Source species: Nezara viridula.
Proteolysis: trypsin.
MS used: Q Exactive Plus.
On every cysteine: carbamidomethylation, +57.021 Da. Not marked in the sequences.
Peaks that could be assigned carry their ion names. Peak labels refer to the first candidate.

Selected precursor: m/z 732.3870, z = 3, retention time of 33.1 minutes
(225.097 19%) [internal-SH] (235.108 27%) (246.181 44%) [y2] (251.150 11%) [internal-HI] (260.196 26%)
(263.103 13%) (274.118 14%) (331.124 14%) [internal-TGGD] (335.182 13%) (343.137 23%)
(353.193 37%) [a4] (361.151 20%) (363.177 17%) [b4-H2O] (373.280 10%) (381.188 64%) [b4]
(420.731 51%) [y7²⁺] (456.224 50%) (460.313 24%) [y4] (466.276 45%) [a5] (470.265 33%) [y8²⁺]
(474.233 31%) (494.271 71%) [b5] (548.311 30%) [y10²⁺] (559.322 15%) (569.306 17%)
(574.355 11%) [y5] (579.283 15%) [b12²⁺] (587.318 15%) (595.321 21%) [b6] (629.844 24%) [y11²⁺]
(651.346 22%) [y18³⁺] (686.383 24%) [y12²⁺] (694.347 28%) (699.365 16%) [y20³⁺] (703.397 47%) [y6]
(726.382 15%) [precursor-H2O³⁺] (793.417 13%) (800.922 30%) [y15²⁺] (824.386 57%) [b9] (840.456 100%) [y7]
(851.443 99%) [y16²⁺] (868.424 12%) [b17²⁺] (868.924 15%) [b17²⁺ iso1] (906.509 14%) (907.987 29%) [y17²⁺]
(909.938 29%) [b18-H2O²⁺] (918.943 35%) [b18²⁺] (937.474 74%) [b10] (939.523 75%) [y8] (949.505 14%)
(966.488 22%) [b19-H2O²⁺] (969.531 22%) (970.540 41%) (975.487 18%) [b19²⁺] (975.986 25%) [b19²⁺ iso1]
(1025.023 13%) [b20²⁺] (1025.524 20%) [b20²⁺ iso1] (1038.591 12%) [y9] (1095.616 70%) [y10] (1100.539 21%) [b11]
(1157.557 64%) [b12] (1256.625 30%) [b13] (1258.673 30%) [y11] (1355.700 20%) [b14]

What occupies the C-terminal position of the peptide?
Lysine [K].

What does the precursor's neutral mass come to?
2194.139 Da; that is (m/z − 1.00728) times 3.

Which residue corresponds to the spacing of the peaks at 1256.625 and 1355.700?
With a residue mass of 99.068, valine (V) matches the gap of 99.075.

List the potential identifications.
1. VGSHITGGDLYGVVHENTLVK (prob. 0.99)